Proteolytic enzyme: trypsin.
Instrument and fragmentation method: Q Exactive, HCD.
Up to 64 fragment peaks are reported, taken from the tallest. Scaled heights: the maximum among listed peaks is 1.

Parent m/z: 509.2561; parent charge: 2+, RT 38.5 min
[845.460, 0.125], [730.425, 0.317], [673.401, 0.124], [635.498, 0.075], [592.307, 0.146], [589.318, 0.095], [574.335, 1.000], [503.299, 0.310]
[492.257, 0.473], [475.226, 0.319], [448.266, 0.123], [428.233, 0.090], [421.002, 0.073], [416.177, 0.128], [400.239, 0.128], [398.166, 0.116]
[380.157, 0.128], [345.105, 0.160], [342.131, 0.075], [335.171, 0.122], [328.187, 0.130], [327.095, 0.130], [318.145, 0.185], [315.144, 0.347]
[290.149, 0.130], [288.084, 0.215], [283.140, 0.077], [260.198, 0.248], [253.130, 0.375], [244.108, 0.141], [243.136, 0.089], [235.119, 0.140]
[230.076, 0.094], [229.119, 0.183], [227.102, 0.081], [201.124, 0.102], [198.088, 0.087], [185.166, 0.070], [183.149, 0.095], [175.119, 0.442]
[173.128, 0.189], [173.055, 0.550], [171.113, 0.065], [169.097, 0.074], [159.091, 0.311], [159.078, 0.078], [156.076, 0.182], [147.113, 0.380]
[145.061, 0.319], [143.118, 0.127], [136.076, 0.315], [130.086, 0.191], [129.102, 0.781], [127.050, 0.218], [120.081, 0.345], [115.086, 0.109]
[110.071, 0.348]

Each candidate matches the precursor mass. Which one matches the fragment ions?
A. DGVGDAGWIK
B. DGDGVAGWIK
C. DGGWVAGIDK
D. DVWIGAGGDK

B
Compare the matched b and y ions: 6 for A, 10 for B, 4 for C and 1 for D.

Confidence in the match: 0.99
Peak identities: y1 +K at 147.113, y2 +I at 260.198, y4 +GW at 503.299, y5 +A at 574.335, y6 +V at 673.401, y7 +G at 730.425, y8 +D at 845.460, b2 +DG at 173.055, b3 +D at 288.084, b4 +G at 345.105, y1-H2O at 129.102, y1-NH3 at 130.086, b4-H2O at 327.095, a2 at 145.061, internal GDG at 230.076, internal AGW at 315.144, internal AGWI at 428.233, imm W at 159.091